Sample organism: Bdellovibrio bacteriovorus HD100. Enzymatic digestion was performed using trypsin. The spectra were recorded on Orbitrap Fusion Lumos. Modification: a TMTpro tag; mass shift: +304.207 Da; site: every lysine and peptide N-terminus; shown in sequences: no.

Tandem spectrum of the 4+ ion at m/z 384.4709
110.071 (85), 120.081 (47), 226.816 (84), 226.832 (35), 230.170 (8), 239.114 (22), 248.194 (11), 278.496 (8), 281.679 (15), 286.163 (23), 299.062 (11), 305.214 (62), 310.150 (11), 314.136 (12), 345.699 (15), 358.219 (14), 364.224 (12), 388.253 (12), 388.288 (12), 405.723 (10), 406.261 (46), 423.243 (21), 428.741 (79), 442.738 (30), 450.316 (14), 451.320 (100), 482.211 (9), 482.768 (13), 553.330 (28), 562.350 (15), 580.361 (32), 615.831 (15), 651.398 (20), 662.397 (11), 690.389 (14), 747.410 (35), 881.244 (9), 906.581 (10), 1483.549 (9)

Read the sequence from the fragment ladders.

The precursor appears at m/z 384.4709 with charge 4+; its neutral mass is 1533.854 Da.

y ions: C-terminus first, starting mass water plus a proton (19.018):
y1 451.320: +432.302 = K(+304.21)
y2 580.361: +129.041 = E
y3 651.398: +71.037 = A
Mass difference, last y ion to MH+: 883.46 = a gap of unknown composition

b series read N-terminus first; origin at a proton (1.007):
b1 406.261: +405.254 = T with the terminal +304.21
b2 553.330: +147.069 = F
b3 690.389: +137.059 = H
b4 747.410: +57.021 = G

Joining the ladders at b 747.410 and y 651.398: 137.06 = H

Match = TFHGHAEK, mass (calc.) = 1533.855 Da.

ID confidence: 99%
Interpreted peaks: 451.32 [y1], 110.07 [imm. H], 305.21 [whole tag], 120.08 [imm. F], 406.26 [b1], 747.41 [b4], 580.36 [y2], 442.74 [b5²⁺], 553.33 [b2], 423.24 [y5²⁺], 651.40 [y3], 562.35 [y2-H2O], 281.68 [y2-H2O²⁺], 345.70 [b3²⁺], 690.39 [b3], 482.77 [y6-H2O²⁺], 662.40 [a3]